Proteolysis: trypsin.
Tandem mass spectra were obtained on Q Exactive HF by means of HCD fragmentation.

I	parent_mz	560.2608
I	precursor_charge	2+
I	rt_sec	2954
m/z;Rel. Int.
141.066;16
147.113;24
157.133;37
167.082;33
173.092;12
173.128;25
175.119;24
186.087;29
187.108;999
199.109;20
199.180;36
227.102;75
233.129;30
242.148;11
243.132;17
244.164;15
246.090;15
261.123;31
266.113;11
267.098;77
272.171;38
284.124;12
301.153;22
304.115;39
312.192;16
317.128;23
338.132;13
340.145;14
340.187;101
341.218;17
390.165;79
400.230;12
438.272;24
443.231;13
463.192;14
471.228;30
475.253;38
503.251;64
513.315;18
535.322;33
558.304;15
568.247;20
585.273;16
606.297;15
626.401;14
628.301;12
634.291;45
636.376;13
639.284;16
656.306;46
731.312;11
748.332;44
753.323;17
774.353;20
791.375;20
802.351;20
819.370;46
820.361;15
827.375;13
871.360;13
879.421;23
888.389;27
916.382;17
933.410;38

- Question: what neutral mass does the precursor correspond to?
  1118.507 Da = 2 × (m/z − 1.00728).

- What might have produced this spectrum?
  {"YPEIMNANPA": "99%"}

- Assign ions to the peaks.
  186.087	internal NA
187.108	y2
199.109	internal PE-CO
227.102	internal PE
233.129	a2
243.132	internal EI
246.090	internal MN
261.123	b2
284.124	y3-NH3
301.153	y3
317.128	internal MNA
340.187	internal PEI
390.165	b3
471.228	internal PEIM
475.253	a4
503.251	b4
585.273	internal PEIMN
606.297	a5
634.291	b5
656.306	internal PEIMNA
731.312	b6-NH3
748.332	b6
791.375	a7
802.351	b7-NH3
819.370	b7
916.382	b8-NH3
933.410	b8

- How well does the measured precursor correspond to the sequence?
  Expected m/z 560.2606; deviation +0.4 ppm.

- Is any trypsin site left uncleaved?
  No missed cleavages.

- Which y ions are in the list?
  y2 and y3.

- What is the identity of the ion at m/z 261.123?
  Ion b2 is the peak at m/z 261.123: the first 2 residues (YP), charge 1+.